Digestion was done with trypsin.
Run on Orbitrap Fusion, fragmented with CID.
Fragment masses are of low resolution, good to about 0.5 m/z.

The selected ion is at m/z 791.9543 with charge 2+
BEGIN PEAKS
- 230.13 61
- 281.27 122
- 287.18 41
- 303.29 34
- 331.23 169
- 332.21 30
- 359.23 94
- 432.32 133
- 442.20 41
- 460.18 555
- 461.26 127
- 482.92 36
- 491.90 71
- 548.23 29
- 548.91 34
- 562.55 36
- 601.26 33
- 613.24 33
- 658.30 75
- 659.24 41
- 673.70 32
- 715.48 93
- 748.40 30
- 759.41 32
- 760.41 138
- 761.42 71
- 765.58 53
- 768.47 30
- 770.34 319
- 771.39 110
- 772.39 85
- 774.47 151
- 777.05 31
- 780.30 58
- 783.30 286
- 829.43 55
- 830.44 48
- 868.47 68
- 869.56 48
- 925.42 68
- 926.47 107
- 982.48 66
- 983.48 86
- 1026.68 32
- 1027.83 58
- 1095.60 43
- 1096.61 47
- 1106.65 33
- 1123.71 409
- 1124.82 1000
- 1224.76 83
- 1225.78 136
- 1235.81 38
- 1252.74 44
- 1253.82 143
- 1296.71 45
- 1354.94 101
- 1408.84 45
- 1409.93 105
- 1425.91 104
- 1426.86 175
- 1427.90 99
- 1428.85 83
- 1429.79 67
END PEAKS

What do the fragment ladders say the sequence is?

Precursor neutral mass is 1581.894 Da (m/z 791.9543, charge state 2+).

Stepping through the y ions from the C-terminus, beginning from water plus a proton (19.018):
y? 359.23: +340.21 = residues not identified by this step
y? 601.26: +242.03 = a gap (could be E + L/I, or N + Q, in either order)
y? 868.47: +267.21 = residues not identified by this step
y? 925.42: +56.95 = G
y? 1026.68: +101.26 = T
y? 1123.71: +97.03 = P
y? 1252.74: +129.03 = E
Remaining mass between the last y ion and MH+: 330.16 = T with the terminal +229.16

The b series goes from the N-terminus, and its starting value is a proton (1.007):
b1 331.23: +330.22 = T with the terminal +229.16
b2 460.18: +128.95 = E
b4 658.30: +198.12 = a gap (could be P + T, or V + V, in either order)
b5 715.48: +57.18 = G
b? 982.48: +267.00 = residues not identified by this step
b? 1095.60: +113.12 = L/I
b? 1224.76: +129.16 = E
b? 1408.84: +184.08 = a gap (could be A + L/I, or P + S, in either order)
Gap between the last b ion and the whole peptide (MH+, less water): 156.05 = R

These steps get as far as [+229.1629]-TEPTG[267.00]LE[184.08]R, leaving the gaps open. Each L may be isoleucine.

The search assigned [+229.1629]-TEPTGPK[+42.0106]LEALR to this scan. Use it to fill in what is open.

PK[+42.0106] weighs 267.158, for the gap of 267.00.
AL weighs 184.121, for the gap of 184.08.
Calculated mass 1581.893 Da; observed 1581.894 Da.

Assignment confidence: 99%
Peak labels: 359.23: y3, 601.26: y5, 868.47: y7, 925.42: y8, 1026.68: y9, 1123.71: y10, 562.55: y10++, 1252.74: y11, 331.23: b1, 460.18: b2, 658.30: b4, 715.48: b5, 982.48: b7, 1095.60: b8, 1224.76: b9, 1408.84: b11, 1106.65: y10-NH3, 1235.81: y11-NH3, 442.20: b2-H2O, 303.29: a1, 432.32: a2, 783.30: prec-H2O++, 461.26: b2 M+1, 659.24: b4 M+1, 869.56: y7 M+1